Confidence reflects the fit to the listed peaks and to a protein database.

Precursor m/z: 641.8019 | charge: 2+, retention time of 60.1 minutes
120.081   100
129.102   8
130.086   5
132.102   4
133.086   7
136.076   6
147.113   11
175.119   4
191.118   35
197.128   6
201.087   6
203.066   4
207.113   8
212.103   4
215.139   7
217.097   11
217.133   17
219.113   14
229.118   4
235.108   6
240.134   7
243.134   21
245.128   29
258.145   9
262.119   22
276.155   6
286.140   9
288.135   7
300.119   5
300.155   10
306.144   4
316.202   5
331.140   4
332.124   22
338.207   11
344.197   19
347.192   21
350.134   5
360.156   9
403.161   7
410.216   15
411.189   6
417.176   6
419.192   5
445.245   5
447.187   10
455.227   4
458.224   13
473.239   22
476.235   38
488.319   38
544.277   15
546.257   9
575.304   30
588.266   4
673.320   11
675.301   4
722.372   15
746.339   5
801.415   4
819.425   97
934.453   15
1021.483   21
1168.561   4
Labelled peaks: 147.113 -> y1 +K, 276.155 -> y2 +E, 347.192 -> y3 +A, 476.235 -> y4 +E, 575.304 -> y5 +V, 722.372 -> y6 +F, 819.425 -> y7 +P, 410.216 -> y7²⁺, 934.453 -> y8 +D, 1021.483 -> y9 +S, 1168.561 -> y10 +F, 262.119 -> b2 +[Carbamyl]-AF, 129.102 -> y1-H2O, 130.086 -> y1-NH3, 258.145 -> y2-H2O, 458.224 -> y4-H2O, 801.415 -> y7-H2O, 331.140 -> b3-H2O, 201.087 -> int. EA, 203.066 -> int. SD, 207.113 -> int. FS-CO, 217.097 -> int. FS-H2O, 217.133 -> int. PF-CO, 229.118 -> int. VE, 235.108 -> int. FS, 245.128 -> int. PF, 300.119 -> int. SDP, 300.155 -> int. VEA, 332.124 -> int. FSD-H2O, 344.197 -> int. PFV, 350.134 -> int. FSD, 360.156 -> int. DPF, 447.187 -> int. FSDP, 473.239 -> int. PFVE, 544.277 -> int. PFVEA, 673.320 -> int. PFVEAE, 120.081 -> imm F
Sequence: [Carbamyl]-AFSDPFVEAEK
Probability correct: 99%
Other contenders: none close
Modified residues: carbamylation on the N-terminus | Monoisotopic mass: 1281.5877 Da | Intensity explained: 73% | Source protein: Heat shock 70 kDa protein 4 (HSPA4, P34932) | Protein positions: 74-84 | Measured neutral mass: 1281.589 Da | Stretches of unproven order: none

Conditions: Sample: Homo sapiens. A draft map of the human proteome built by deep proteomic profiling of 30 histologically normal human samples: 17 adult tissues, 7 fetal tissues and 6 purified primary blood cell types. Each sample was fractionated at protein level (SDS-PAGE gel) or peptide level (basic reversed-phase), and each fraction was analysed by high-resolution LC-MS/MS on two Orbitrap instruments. Recorded for this sample: clinical group: histologically normal; time: adult; material: monocytes; extract: basic reversed-phase peptide fractionation; method: basic reversed-phase fractionation, LTQ Orbitrap Elite; fraction: 20. enzyme=trypsin. Fragmentation was done with HCD.